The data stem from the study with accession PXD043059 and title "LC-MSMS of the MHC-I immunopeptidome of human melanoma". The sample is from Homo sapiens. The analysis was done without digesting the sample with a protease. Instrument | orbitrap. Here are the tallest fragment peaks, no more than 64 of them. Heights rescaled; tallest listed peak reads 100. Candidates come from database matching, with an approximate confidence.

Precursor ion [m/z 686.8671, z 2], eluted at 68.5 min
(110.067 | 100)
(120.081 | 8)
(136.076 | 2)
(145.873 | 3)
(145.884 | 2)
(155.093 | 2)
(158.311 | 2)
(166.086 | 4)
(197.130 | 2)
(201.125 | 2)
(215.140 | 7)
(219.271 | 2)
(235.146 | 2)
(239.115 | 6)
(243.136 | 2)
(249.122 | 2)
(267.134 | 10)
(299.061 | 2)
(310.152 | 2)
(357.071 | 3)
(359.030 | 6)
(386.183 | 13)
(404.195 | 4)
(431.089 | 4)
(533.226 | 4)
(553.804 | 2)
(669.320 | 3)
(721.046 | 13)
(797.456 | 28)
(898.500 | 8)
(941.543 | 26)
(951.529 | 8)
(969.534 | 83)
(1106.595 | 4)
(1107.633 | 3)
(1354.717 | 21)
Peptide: EIIRLGDTAHTF
Confidence: secure, 99%
PTMs: none
Monoisotopic mass: 1371.7147 Da
Precursor mass error: +3.6 ppm
Bonds covered: 6 of 11
Protein's organism: Homo sapiens
Precursor neutral mass: 1371.720 Da
Order taken from the database: E1-I2, I3-D7
Labelled peaks:
120.081,immonium F
166.086,y1+
215.140,a2+
239.115,int. HT
243.136,b2+
249.122,y2-H2O+
267.134,y2+
310.152,int. TAH
386.183,y3-H2O+
404.195,y3+
553.804,b10++
797.456,b7+
898.500,b8+
941.543,a9+
951.529,b9-H2O+
969.534,b9+
1106.595,b10+